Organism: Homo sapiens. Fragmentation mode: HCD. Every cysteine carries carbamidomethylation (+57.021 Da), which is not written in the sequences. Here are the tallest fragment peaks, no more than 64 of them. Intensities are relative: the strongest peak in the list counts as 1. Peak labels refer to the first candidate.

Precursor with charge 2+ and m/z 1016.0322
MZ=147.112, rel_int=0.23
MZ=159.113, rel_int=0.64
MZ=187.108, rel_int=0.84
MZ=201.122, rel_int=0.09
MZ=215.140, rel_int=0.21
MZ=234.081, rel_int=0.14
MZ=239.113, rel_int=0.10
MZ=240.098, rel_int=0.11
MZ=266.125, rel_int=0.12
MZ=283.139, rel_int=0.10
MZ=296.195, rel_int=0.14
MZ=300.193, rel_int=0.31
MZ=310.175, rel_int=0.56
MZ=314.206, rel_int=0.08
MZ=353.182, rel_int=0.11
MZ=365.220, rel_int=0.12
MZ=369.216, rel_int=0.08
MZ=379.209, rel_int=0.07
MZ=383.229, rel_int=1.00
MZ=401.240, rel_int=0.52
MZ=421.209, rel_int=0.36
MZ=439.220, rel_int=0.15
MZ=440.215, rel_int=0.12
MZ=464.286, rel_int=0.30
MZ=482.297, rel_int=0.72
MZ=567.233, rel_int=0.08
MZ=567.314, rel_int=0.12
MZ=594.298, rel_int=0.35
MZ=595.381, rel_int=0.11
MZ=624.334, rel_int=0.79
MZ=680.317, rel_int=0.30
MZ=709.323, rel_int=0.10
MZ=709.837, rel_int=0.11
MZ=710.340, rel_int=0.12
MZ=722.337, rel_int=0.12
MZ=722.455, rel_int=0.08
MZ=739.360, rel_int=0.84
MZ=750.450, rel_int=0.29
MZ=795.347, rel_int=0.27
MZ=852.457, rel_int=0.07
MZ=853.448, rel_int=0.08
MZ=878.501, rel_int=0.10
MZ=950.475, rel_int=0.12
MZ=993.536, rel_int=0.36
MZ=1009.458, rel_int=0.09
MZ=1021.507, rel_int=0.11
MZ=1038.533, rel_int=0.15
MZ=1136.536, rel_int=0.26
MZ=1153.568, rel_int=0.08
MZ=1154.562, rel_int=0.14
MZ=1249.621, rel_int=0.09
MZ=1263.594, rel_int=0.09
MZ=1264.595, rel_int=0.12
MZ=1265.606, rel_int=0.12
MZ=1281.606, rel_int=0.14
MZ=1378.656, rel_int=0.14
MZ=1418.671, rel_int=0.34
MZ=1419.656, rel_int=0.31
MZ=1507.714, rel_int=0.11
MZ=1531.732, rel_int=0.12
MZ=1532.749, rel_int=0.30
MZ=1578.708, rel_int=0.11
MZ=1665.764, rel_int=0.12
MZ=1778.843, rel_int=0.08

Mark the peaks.
y1 +K	147.112
y2 +Y	310.175
y3 +E	439.220
y4 +K	567.314
y5 +G	624.334
y6 +N[+0.9840]	739.360
y7 +L	852.457
y8 +W	1038.533
y9 +D	1153.568
y10 +Q	1281.606
y11 +H	1418.671
y11(2+)	709.837
y12 +L	1531.732
b2 +SV	187.108
b3 +L	300.193
b4 +T	401.240
b7 +VLH	750.450
b8 +Q	878.501
b9 +D	993.536
y3-18	421.209
y6-17	722.337
y8-17	1021.507
y9-17	1136.536
y10-18	1263.594
y10-17	1264.595
b4-18	383.229
b5-18	482.297
b6-18	595.381
a2	159.113
a7	722.455
int TV	201.122
int LT	215.140
int HQ	266.125
int VLT-18	296.195
int VLT	314.206
int LHQ	379.209
int HQDW	567.233
y11(2+) 13C	710.340
y10-17 13C	1265.606

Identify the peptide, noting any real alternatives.
- SVLTVLHQDWLN[+0.9840]GKEYK, probability 0.99